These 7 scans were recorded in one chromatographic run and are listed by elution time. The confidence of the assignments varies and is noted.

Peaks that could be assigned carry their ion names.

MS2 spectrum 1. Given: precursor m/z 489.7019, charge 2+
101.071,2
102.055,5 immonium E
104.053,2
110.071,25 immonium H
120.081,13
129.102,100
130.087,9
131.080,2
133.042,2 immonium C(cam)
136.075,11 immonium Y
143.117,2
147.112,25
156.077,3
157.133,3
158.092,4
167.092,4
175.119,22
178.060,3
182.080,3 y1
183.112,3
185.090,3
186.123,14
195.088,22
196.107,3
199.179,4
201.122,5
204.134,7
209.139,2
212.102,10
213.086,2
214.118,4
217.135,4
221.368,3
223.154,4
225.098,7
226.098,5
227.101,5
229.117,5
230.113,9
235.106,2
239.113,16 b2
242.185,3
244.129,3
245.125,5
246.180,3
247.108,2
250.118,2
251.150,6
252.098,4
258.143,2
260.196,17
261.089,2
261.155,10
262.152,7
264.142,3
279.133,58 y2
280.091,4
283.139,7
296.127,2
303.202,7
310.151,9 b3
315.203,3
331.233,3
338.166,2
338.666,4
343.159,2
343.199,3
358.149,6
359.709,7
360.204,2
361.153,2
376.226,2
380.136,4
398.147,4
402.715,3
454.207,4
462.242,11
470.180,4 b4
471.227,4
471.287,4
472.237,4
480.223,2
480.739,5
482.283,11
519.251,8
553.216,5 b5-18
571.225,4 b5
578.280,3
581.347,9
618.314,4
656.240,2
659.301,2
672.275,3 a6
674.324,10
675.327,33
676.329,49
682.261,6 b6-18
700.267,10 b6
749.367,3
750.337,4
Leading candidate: THAC(+57.02)TEPY (confident)
Chemical formula: C41H59N11O15S
Mass error: -2.1 ppm
Matched intensity: 20%
Bond coverage: 6 of 7

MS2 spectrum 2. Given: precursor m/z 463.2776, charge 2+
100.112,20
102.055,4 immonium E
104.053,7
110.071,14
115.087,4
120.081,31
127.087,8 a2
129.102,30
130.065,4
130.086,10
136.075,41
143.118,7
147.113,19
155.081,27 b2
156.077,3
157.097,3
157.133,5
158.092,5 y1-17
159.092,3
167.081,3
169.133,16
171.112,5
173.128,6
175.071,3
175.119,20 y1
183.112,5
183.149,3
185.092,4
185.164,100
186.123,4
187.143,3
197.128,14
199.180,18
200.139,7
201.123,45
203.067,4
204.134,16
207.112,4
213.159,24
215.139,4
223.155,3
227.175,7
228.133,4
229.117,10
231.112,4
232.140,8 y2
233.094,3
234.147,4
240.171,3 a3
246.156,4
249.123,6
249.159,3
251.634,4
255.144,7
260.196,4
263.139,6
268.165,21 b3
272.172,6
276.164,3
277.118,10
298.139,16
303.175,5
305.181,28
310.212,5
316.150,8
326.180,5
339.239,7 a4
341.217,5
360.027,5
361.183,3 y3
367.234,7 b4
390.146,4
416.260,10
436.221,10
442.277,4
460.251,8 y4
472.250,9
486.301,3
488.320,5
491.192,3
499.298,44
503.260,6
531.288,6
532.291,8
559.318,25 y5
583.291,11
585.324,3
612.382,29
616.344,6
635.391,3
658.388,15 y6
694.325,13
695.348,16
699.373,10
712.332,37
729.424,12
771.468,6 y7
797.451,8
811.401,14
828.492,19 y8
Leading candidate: PGLVVVEGR (confident)
Chemical formula: C41H72N12O12
Mass error: +1.5 ppm
Matched intensity: 17%
Bond coverage: 8 of 8

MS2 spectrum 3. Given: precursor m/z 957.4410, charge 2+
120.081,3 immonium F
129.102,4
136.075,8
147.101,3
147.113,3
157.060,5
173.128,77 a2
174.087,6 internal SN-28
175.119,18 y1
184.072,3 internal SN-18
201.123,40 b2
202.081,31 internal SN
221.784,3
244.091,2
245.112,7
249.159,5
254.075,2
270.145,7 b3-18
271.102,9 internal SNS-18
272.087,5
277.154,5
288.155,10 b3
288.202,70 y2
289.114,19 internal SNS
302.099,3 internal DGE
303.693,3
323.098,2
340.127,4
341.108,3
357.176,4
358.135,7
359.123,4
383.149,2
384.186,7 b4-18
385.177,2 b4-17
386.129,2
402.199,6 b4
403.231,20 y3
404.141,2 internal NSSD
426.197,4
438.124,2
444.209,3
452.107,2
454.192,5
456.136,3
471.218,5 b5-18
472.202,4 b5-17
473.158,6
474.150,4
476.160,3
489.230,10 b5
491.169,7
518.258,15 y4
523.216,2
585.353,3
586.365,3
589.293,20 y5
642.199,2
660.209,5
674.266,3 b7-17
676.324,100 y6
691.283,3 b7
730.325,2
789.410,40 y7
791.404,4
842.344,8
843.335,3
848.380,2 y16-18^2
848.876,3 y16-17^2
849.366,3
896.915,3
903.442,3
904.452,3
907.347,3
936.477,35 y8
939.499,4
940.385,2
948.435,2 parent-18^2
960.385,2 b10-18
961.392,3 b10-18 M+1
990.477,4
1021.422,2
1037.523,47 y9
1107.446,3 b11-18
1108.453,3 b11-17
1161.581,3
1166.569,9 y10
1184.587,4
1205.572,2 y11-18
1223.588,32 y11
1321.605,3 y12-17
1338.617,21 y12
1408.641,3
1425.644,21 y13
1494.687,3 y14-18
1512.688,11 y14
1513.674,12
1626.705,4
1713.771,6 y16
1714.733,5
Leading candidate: SISNSSDGETFISADDLR (confident)
Chemical formula: C78H124N22O34
Mass error: +1.3 ppm
Matched intensity: 78%
Bond coverage: 16 of 17

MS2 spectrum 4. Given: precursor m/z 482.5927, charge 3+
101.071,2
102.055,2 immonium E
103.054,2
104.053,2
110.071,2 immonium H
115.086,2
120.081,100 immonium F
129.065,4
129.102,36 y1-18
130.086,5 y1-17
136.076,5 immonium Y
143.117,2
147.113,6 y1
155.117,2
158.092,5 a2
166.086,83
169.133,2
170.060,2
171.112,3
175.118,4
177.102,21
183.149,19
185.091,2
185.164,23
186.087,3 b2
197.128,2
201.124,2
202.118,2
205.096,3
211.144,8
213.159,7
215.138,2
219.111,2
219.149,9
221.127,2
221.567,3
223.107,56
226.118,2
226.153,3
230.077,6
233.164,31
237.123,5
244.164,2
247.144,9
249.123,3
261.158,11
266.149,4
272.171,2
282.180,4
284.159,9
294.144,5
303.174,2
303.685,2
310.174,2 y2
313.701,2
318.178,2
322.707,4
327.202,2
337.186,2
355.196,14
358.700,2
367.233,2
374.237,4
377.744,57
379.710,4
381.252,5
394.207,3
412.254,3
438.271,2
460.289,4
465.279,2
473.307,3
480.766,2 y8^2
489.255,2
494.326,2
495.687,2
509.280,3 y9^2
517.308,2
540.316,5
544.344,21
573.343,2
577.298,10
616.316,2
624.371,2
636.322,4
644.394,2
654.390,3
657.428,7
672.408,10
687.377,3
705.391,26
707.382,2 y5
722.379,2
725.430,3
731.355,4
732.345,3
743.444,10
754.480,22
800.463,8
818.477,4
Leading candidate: NAELGGPVHFLYK selected as M+1 (unlikely)

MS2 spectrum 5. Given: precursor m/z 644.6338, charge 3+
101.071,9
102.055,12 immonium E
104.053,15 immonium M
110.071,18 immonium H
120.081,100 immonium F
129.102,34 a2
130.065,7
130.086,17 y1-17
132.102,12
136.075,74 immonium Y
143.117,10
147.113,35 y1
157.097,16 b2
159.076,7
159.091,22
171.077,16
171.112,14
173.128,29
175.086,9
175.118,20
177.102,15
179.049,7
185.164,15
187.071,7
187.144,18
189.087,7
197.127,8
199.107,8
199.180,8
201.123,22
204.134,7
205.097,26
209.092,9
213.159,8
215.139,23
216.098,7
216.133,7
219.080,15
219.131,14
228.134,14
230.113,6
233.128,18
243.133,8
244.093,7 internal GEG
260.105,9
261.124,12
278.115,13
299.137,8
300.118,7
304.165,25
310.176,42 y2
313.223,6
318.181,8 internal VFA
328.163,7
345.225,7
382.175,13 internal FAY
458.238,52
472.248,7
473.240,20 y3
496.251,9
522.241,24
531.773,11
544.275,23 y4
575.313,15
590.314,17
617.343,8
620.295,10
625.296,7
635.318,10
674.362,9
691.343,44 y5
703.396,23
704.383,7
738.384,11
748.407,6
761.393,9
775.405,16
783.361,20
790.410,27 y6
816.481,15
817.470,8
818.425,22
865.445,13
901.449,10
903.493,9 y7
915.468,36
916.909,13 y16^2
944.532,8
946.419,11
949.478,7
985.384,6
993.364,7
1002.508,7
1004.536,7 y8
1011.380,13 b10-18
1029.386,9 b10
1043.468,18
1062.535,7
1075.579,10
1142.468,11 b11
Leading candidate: VGEGMHDDSTLVFAYYK (confident)
Chemical formula: C87H126N20O28S
Mass error: +1.3 ppm
Matched intensity: 37%
Bond coverage: 10 of 16

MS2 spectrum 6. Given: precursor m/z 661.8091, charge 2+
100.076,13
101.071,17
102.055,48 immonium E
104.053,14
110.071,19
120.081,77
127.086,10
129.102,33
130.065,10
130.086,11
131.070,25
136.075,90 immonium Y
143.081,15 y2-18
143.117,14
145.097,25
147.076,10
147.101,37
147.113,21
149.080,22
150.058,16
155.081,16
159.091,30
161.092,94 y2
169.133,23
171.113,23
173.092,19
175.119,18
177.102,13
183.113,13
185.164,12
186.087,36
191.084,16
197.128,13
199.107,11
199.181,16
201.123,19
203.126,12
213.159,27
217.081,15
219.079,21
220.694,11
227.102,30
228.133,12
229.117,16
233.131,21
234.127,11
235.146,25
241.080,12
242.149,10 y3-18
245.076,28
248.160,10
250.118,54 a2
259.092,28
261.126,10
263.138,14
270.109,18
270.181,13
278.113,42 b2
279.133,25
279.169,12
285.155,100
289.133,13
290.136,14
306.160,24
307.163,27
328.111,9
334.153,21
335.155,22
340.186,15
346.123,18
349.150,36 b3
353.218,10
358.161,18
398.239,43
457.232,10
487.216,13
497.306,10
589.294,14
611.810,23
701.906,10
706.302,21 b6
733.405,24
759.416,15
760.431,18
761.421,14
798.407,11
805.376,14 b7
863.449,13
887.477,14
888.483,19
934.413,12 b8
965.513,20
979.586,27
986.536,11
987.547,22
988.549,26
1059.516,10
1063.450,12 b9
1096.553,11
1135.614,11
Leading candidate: NYALDEVEEVAA (probable)
Chemical formula: C57H87N13O23
Mass error: -0.1 ppm
Matched intensity: 21%
Bond coverage: 7 of 11

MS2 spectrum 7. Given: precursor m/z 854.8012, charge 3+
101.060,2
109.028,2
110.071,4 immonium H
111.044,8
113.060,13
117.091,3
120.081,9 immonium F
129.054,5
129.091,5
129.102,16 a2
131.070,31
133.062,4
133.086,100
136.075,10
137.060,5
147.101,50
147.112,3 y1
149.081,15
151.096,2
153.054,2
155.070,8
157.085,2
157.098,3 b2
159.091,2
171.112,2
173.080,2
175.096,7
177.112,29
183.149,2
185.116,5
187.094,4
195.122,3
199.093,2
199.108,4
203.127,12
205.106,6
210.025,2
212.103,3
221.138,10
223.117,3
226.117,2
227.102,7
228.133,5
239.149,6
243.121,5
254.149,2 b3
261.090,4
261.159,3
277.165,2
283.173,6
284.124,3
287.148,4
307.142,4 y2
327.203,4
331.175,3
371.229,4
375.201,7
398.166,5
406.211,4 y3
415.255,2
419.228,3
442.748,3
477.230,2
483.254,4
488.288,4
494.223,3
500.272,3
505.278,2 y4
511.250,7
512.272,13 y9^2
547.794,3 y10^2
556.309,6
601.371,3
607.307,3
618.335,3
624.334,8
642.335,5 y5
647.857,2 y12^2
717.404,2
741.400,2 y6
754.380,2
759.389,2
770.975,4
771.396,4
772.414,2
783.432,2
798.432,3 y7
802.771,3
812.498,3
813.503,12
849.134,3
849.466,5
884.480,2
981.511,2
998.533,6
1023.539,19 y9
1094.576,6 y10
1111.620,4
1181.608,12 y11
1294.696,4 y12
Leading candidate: GVPEGNIIFLNLISAPQGVHVVC(+57.02)K selected as M+1 (likely); or GVPEGN(+0.98)IIFLNLISAPQGVHVVC(+57.02)K (unlikely); or GVPEGNIIFLN(+0.98)LISAPQGVHVVC(+57.02)K (unlikely)
The 1 Da shift has two readings: isotope or deamidation.

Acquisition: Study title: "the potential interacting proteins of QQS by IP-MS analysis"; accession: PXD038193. Origin (species): Arabidopsis thaliana. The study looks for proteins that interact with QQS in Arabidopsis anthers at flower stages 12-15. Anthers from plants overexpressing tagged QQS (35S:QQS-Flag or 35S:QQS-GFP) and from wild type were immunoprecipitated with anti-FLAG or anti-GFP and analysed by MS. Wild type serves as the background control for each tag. Recorded for this sample: material: anthers; time: flower stage 12-15; genotype: wild type; extract: anti-FLAG immunoprecipitation. Protein cleavage by trypsin. Fragmentation: HCD; instrument: LTQ.